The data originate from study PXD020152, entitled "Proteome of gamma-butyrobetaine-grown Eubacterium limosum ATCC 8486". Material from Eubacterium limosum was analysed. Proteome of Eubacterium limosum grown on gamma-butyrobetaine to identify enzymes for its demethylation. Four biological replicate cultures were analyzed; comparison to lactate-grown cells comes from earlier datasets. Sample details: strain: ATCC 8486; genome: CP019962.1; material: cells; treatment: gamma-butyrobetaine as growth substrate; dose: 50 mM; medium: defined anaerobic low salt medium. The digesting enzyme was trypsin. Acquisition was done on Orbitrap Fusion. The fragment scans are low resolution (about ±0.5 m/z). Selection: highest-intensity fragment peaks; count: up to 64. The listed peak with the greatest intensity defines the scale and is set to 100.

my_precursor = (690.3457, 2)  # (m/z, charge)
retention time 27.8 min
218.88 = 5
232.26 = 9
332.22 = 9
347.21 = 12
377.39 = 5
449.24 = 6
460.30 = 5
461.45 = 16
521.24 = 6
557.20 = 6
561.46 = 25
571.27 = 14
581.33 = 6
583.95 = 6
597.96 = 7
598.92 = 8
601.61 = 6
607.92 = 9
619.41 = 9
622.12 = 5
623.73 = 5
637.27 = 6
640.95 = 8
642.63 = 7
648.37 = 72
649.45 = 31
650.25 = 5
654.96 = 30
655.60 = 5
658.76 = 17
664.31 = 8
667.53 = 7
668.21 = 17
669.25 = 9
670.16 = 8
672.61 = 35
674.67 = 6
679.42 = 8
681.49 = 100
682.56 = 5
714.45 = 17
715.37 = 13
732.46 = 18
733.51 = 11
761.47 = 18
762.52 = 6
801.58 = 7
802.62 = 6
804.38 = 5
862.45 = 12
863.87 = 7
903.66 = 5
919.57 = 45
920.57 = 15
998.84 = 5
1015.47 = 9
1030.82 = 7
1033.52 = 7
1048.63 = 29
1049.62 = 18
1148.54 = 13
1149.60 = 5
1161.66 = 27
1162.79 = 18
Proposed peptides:
- AM(+15.99)LEGTLSTLDGR (confidence 99%)
PTMs: oxidation on M2
Elemental formula: C56H98N16O22S
Calculated mass: 1378.6762 Da
Explained intensity: 65%
Bond coverage: 11 of 12
Order not fixed by the main ion series: G12-R13
What each peak is: 232.26 y2 | 332.22 b3 | 347.21 y3 | 460.30 y4 | 461.45 b4 | 561.46 y5 | 581.33 y11²⁺ | 619.41 b6 | 648.37 y6 | 649.45 y6 13C | 654.96 y12²⁺ | 681.49 parent-H2O²⁺ | 714.45 b7-H2O | 732.46 b7 | 733.51 b7 13C | 761.47 y7 | 762.52 y7 13C | 801.58 b8-H2O | 862.45 y8 | 919.57 y9 | 1033.52 b10 | 1048.63 y10 | 1049.62 y10 13C | 1148.54 b11 | 1149.60 b11 13C | 1161.66 y11 | 1162.79 y11 13C